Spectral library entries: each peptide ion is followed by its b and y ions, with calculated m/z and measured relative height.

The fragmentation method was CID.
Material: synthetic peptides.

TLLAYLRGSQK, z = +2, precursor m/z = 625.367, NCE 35
215.139(18) = b2
328.223(12) = b3
362.203(1) = y3
399.260(7) = b4
419.225(8) = y4
426.240(5) = y7^2
444.769(1) = b8^2
461.759(16) = y8^2
488.285(1) = b9^2
518.301(100) = y9^2
552.314(3) = b10^2
562.324(4) = b5
574.843(7) = y10^2
575.326(20) = y5
675.408(2) = b6
688.410(25) = y6
831.509(13) = b7
851.473(40) = y7
888.530(3) = b8
922.510(49) = y8
975.562(9) = b9
1035.595(34) = y9
1103.621(17) = b10

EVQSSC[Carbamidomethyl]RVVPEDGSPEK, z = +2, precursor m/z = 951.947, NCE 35
373.208(17) = y3
460.240(3) = y4
517.262(38) = y5
632.289(11) = y6
730.346(3) = y13^2
761.331(3) = y7
765.846(2) = b14^2
773.862(3) = y14^2
837.891(11) = y15^2
847.373(6) = b7
858.384(91) = y8
878.894(3) = b16^2
887.425(14) = y16^2
1045.510(100) = b9
1056.521(1) = y10
1142.562(2) = b10
1212.622(1) = y11
1271.605(12) = b11
1386.632(65) = b12
1443.653(3) = b13
1459.685(2) = y13
1530.685(19) = b14
1546.717(3) = y14
1756.781(3) = b16

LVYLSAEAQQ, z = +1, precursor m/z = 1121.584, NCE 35
376.223(2) = b3
475.215(4) = y4
489.307(3) = b4
546.252(7) = y5
576.339(6) = b5
633.284(14) = y6
647.376(11) = b6
746.368(12) = y7
776.419(41) = b7
847.456(100) = b8
909.431(22) = y8
975.515(97) = b9

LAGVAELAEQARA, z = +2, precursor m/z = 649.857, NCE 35
242.150(3) = b3
246.156(7) = y2
317.193(8) = y3
341.218(10) = b4
412.255(7) = b5
444.233(2) = y8^2
445.252(16) = y4
479.751(1) = y9^2
541.298(13) = b6
557.796(6) = y11^2
574.294(31) = y5
593.315(5) = y12^2
605.333(100) = b12^2
645.331(5) = y6
654.382(2) = b7
725.419(15) = b8
758.416(16) = y7
854.462(9) = b9
887.458(20) = y8
958.495(38) = y9
982.520(8) = b10
1053.557(13) = b11
1114.585(6) = y11

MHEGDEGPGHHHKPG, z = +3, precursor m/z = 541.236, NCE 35
173.092(16) = y2
269.107(27) = b2
288.156(2) = y5^2
301.187(6) = y3
356.686(2) = y6^2
398.149(13) = b3
433.723(1) = y8^2
438.246(8) = y4
462.233(26) = y9^2
524.201(29) = b10^2
526.755(23) = y10^2
570.198(18) = b5
575.305(10) = y5
584.268(6) = y11^2
592.731(5) = b11^2
612.779(24) = y12^2
661.260(18) = b12^2
677.300(93) = y13^2
699.240(8) = b6
725.307(100) = b13^2
745.830(30) = y14^2
756.262(3) = b7
910.336(1) = b9
1047.395(3) = b10
1052.502(3) = y10

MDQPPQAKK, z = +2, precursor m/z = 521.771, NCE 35
247.075(9) = b2
275.208(2) = y2
286.182(2) = y5^2
346.245(5) = y3
375.133(27) = b3
398.737(18) = y7^2
448.718(4) = b8^2
456.251(18) = y8^2
472.186(11) = b4
474.303(4) = y4
571.356(13) = y5
668.409(100) = y6
697.297(5) = b6
768.334(5) = b7
796.468(5) = y7
896.429(7) = b8
911.495(4) = y8

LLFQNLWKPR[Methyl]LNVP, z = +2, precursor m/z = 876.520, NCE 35
502.302(1) = b4
512.309(4) = y8^2
568.851(4) = y9^2
570.832(2) = b9^2
612.383(3) = y5
616.345(6) = b5
625.872(4) = y10^2
655.890(6) = b10^2
689.901(9) = y11^2
709.436(100) = y6
712.432(15) = b11^2
729.429(14) = b6
763.436(15) = y12^2
769.454(24) = b12^2
818.988(84) = b13^2
819.978(17) = y13^2
837.531(35) = y7
915.509(23) = b7
1023.610(48) = y8
1043.604(10) = b8
1136.694(13) = y9
1250.737(13) = y10
1378.795(2) = y11
1525.864(1) = y12
1537.900(2) = b12

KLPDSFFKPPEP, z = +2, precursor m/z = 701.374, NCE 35
242.186(12) = b2
245.113(4) = y2
339.239(3) = b3
342.166(14) = y3
344.687(2) = b6^2
357.695(3) = y6^2
418.221(2) = b7^2
431.229(1) = y7^2
439.219(67) = y4
454.266(20) = b4
474.745(4) = y8^2
482.269(3) = b8^2
530.795(5) = b9^2
532.258(5) = y9^2
541.298(7) = b5
567.314(21) = y5
579.321(13) = b10^2
580.785(58) = y10^2
637.327(58) = y11^2
643.843(100) = b11^2
688.366(23) = b6
714.382(19) = y6
835.435(19) = b7
861.451(14) = y7
948.483(36) = y8
963.530(54) = b8
1060.583(6) = b9
1063.510(6) = y9
1157.635(2) = b10
1160.562(85) = y10
1273.646(7) = y11
1286.678(5) = b11